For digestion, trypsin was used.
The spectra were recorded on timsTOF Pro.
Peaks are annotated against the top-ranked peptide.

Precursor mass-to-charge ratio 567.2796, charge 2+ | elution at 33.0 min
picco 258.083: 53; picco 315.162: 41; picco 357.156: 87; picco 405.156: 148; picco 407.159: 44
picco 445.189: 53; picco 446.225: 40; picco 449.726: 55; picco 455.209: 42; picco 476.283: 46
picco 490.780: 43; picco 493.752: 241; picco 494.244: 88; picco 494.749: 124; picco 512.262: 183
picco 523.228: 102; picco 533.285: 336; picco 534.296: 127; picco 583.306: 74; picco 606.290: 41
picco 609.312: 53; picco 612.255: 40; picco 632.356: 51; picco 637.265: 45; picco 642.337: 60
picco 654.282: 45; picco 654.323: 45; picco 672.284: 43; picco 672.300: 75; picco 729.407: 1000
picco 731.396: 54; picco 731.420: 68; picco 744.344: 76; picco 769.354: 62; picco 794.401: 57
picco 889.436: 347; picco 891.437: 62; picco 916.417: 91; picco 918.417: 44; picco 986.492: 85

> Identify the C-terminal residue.
K = lysine.

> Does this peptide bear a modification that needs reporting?
Yes, record carbamidomethylation on C3.

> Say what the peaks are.
533.285 (y5), 632.356 (y6), 729.407 (y7), 889.436 (y8), 986.492 (y9), 493.752 (y9^2), 405.156 (b3), 916.417 (b8), 315.162 (y3-H2O), 357.156 (internal C(cam)PV), 583.306 (internal PVSLDA), 654.323 (internal PC(cam)PVSL)

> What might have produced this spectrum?
FPC(cam)PVSLDAK, confident, 99%